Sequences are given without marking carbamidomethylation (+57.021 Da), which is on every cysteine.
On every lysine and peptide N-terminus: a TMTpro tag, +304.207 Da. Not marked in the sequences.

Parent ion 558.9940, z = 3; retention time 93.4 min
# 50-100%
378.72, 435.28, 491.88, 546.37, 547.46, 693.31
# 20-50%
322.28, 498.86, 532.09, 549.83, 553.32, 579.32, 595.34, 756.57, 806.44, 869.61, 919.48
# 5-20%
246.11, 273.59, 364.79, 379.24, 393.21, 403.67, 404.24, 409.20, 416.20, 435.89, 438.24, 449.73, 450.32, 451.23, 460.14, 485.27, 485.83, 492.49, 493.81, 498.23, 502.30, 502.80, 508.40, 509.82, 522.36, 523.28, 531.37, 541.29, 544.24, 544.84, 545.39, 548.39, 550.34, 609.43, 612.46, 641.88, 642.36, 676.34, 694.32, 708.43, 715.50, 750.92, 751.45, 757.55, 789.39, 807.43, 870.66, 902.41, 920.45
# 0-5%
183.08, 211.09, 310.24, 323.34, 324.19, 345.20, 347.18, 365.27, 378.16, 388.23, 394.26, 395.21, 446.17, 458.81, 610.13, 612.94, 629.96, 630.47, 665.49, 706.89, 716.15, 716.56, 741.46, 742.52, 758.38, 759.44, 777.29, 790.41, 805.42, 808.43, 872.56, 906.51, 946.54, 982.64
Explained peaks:
246.11 → y2
393.21 → y3
579.32 → y4
693.31 → y5
347.18 → y5²⁺
806.44 → y6
403.67 → y6²⁺
919.48 → y7
460.14 → y7²⁺
546.37 → b2
322.28 → b3²⁺
756.57 → b4
869.61 → b5
435.28 → b5²⁺
982.64 → b6
491.88 → b6²⁺
641.88 → b8²⁺
715.50 → b9²⁺
750.92 → b10²⁺
789.39 → y6-NH3
553.32 → p-H2O³⁺
394.26 → y3 isotope
694.32 → y5 isotope
757.55 → b4 isotope
790.41 → y6-NH3 isotope
807.43 → y6 isotope
870.66 → b5 isotope
920.45 → y7 isotope
Putative peptide: LQPLLLNWM(+15.99)AR, near certain
Calculated mass: 1673.9612 Da
Mass error: -0.6 ppm
Bonds covered: 9 of 10
Organism: Streptomyces formicae
Observed mass: 1673.960 Da
Order taken from the database: L1-Q2

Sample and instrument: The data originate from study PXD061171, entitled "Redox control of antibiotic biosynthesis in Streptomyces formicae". Material from Streptomyces formicae was analysed. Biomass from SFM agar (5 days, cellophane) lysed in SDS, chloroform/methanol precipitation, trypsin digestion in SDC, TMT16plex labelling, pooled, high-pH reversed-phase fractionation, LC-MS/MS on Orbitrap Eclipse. Sample details: material: whole-cell biomass; medium: SFM agar; time: 5 days growth. Digestion of the proteins employed trypsin. Setup: Orbitrap Eclipse, CID. Expect fragment mass errors of up to 0.5 m/z.